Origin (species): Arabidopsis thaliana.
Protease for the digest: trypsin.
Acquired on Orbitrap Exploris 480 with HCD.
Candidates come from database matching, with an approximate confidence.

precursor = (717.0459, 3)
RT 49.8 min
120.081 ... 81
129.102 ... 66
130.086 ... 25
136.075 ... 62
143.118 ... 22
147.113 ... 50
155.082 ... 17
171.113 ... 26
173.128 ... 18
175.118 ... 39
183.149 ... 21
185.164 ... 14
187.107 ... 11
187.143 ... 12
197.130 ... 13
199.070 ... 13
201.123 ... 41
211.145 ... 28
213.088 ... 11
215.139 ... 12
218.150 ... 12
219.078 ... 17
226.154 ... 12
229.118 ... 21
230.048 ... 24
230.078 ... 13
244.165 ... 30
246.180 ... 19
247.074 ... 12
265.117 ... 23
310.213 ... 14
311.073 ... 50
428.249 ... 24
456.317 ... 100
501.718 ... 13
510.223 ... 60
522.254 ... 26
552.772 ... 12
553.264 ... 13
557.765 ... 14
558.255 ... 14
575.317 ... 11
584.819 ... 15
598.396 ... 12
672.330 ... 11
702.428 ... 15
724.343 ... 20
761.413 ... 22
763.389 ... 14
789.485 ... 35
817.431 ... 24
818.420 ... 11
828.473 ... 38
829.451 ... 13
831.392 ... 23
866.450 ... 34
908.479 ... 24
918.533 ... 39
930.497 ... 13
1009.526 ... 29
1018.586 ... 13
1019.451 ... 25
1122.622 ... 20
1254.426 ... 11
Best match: IGSQM(+15.99)KENDLVESFVPLVK (confidence 90%)
Elemental formula: C95H157N23O31S | Precursor error: +1.0 ppm | Matched intensity: 41% | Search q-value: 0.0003 | Protein match: Serine/threonine-protein phosphatase 2A 65 kDa regulatory subunit A alpha isoform (PP2AA1, Q38845) | Position in protein: 113-131 | Measured neutral mass: 2148.116 Da
Interpreted peaks:
| m/z | ion |
|---|---|
| 147.113 | y1 +K |
| 246.180 | y2 +V |
| 456.317 | y4 +PL |
| 789.485 | y7 +SFV |
| 918.533 | y8 +E |
| 171.113 | b2 +IG |
| 1019.451 | b9 |
| 510.223 | b9(2+) |
| 724.343 | b13(2+) |
| 129.102 | y1-18 |
| 130.086 | y1-17 |
| 1009.526 | y18-18(2+) |
| 501.718 | b9-17(2+) |
| 557.765 | b10-18(2+) |
| 558.255 | b10-17(2+) |
| 143.118 | a2 |
| 310.213 | int(VPL) |
| 120.081 | imm(F) |